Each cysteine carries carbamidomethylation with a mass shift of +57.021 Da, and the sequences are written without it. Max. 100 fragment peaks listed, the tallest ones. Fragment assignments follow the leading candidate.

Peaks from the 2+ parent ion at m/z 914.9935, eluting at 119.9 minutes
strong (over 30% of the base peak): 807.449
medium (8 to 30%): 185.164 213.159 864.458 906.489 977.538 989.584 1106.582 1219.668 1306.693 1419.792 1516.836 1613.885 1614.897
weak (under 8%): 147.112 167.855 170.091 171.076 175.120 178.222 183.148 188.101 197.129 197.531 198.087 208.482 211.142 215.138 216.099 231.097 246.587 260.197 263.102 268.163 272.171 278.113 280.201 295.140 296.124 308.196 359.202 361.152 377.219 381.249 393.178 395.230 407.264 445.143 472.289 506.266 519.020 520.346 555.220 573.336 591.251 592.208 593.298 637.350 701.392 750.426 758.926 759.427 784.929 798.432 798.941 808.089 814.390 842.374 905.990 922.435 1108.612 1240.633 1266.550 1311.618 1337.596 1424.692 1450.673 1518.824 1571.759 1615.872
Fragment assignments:
- 175.120: y1 +R
- 272.171: y2 +P
- 359.202: y3 +S
- 472.289: y4 +L
- 573.336: y5 +T
- 701.392: y6 +Q
- 864.458: y7 +Y
- 977.538: y8 +I
- 1106.582: y9 +E
- 1219.668: y10 +L
- 1306.693: y11 +S
- 1419.792: y12 +L
- 1516.836: y13 +P
- 758.926: y13^2+
- 1613.885: y14 +P
- 807.449: y14^2+
- 216.099: b2 +QS
- 798.432: y14-H2O^2+
- 798.941: y14-NH3^2+
- 198.087: b2-H2O
- 295.140: b3-H2O
- 296.124: b3-NH3
- 393.178: b4-NH3
- 506.266: b5-NH3
- 593.298: b6-NH3
- 188.101: a2
- 905.990: prec-H2O^2+
- 906.489: prec-NH3^2+
- 197.129: int TL-H2O
- 215.138: int TL
- 308.196: int PPL
- 395.230: int SPPL
- 759.427: y13^2+ isotope
- 1614.897: y14 isotope
Rank 1: QSPPLSLEIYQTLSPR (confident)
Modified residues: none
Error: -0.3 ppm
Matched intensity: 67%
Cleavages seen: 14 of 15
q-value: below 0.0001
Protein match: Stromal interaction molecule 2 (STIM2, Q9P246)
Location: 608-623
Species: Homo sapiens
Neutral mass: 1827.972 Da
Another precursor seems to contribute: FDLSQNHPLGMAIFLK (2+), giving y1 147.112, y2 260.197, b2 263.102, y3 407.264, y4 520.346, b7 842.374, y9 989.584, b12 1311.618, b13 1424.692, b14 1571.759

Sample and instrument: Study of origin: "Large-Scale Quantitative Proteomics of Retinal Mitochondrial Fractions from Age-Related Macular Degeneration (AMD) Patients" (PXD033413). organism=Homo sapiens. The sample: material: retinal pigment epithelium, organelle-enriched fraction; clinical group: no AMD (Minnesota Grading System stage 1). Enzyme used for proteolysis: trypsin. The data come from Orbitrap Fusion Lumos.